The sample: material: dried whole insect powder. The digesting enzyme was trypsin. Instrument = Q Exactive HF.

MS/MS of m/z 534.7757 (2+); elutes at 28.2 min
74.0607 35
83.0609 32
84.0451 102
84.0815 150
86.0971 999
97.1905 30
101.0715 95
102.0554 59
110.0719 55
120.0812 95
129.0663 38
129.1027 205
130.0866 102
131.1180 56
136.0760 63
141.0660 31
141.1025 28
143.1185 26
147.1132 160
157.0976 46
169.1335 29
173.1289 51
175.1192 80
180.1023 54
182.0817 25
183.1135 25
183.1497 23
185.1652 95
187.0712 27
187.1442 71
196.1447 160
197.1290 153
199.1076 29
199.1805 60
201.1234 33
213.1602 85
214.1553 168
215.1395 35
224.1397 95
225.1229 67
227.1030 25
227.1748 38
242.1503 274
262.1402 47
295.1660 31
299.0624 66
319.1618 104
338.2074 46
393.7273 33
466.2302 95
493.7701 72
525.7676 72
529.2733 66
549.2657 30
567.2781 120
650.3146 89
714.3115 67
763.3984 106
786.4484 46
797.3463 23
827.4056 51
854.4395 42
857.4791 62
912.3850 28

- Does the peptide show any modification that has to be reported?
  Yes. Modification entry: oxidation on M4.

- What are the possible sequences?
  QLLM[Oxidation]TFGDK [very strong]

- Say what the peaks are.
  T immonium = 74.0607, Q-NH3 immonium = 84.0451, K-NH3 immonium = 84.0815, L/I immonium = 86.0971, a1 = 101.0715, F immonium = 120.0812, y1-H2O = 129.1027, y1-NH3 = 130.0866, y1 = 147.1132, int. LL-CO = 199.1805, a2 = 214.1553, b2-H2O = 224.1397, b2-NH3 = 225.1229, int. LL = 227.1748, b2 = 242.1503, y2 = 262.1402, y3 = 319.1618, b3-NH3 = 338.2074, y4 = 466.2302, precursor-H2O(2+) = 525.7676, y5-H2O = 549.2657, y5 = 567.2781, y6-CH4SO = 650.3146, y6 = 714.3115, y7-CH4SO = 763.3984, y7 = 827.4056